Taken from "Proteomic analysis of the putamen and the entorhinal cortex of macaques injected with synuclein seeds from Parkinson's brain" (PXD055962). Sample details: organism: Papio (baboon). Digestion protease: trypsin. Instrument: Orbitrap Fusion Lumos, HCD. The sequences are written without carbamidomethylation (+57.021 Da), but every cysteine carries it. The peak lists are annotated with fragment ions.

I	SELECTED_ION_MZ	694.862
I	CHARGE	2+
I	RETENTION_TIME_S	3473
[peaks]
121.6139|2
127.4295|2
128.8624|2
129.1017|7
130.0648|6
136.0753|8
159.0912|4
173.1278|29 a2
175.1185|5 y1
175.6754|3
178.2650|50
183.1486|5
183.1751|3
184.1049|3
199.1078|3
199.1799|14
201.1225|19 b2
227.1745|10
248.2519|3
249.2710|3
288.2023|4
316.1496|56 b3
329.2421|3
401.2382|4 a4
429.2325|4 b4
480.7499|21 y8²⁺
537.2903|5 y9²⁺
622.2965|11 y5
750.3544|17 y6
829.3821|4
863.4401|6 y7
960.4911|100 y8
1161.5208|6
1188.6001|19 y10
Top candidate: SIDLPIQSSLCR, 99%
Elemental formula: C58H101N17O20S
Calculated monoisotopic mass: 1387.7129 Da
Backbone bonds with an ion: 7 of 11
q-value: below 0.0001
Protein match: Heat shock 70 kDa protein 4L (HSPA4L, A0A096NPS1)
Observed mass: 1387.709 Da
Order not shown by the fragments: S1-I2, S8-C11